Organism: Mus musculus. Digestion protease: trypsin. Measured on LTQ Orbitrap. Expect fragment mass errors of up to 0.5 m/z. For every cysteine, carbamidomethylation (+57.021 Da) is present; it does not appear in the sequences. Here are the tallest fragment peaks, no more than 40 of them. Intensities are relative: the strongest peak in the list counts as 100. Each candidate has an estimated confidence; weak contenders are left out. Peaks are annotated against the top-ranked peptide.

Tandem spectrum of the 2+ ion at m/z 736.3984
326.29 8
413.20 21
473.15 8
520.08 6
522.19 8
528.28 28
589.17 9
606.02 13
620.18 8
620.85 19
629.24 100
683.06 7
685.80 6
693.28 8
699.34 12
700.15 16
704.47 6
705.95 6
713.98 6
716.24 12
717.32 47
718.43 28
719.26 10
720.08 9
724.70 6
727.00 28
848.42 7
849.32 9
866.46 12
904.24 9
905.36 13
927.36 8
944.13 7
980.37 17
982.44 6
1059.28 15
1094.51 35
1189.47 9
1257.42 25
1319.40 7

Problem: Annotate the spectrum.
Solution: 413.20 is y(3), 528.28 is y(4), 589.17 is b(5)-NH3, 606.02 is b(5), 620.18 is y(10)-H2O(2+), 629.24 is y(10)(2+), 685.80 is y(11)(2+), 716.24 is b(6)-H2O, 717.32 is b(6)-NH3, 718.43 is b(6)-NH3 iso1, 848.42 is y(7)-H2O, 849.32 is y(7)-NH3, 866.46 is y(7), 927.36 is b(8)-NH3, 944.13 is b(8), 980.37 is y(8), 1059.28 is b(9), 1094.51 is y(9), 1189.47 is b(10)-NH3, 1257.42 is y(10), 1319.40 is b(11)

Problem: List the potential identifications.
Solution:
#1 TLYNNQPIDFLK(+6.02) | 99%

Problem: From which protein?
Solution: Bleomycin hydrolase (Blmh, Q8R016), residues 298 to 309.